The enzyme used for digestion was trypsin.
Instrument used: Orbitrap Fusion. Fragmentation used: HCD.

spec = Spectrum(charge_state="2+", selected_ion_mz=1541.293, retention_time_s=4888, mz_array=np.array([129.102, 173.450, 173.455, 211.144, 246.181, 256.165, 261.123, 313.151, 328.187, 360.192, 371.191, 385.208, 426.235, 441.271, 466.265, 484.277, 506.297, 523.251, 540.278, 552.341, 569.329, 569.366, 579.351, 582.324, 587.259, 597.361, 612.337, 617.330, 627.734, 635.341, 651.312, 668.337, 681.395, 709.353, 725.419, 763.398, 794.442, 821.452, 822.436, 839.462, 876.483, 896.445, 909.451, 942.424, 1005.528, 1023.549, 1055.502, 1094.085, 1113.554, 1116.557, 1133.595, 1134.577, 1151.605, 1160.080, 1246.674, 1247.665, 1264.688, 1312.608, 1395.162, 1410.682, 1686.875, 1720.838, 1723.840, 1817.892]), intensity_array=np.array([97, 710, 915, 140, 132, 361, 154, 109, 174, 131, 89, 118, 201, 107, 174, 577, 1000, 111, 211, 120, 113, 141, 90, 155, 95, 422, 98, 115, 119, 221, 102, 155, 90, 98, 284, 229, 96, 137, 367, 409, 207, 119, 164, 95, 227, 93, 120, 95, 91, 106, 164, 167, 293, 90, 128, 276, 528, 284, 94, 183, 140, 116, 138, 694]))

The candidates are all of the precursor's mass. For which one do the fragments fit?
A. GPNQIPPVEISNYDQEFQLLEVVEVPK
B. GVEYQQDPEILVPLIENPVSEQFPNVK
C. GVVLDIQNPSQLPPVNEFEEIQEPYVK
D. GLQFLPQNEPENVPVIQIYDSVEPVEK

Candidate C.

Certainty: 0.99
Assigned peaks:
ion	m/z
y2	246.181
y4	506.297
y5	635.341
y6	763.398
y7	876.483
y8	1005.528
y9	1134.577
y11	1410.682
y14	1720.838
y15	1817.892
y15^2	909.451
b3	256.165
b5	484.277
b6	597.361
b7	725.419
b8	839.462
b10	1023.549
b11	1151.605
b12	1264.688
y5-H2O	617.330
y9-H2O	1116.557
y19-NH3^2	1113.554
b5-H2O	466.265
b6-H2O	579.351
b8-H2O	821.452
b8-NH3	822.436
b11-H2O	1133.595
b12-H2O	1246.674
b12-NH3	1247.665
a2	129.102
a6	569.366
internal-LP	211.144
internal-PY	261.123
internal-PSQ	313.151
internal-VLD	328.187
internal-PYV	360.192
internal-EIQ	371.191
internal-PSQL	426.235
internal-VLDI	441.271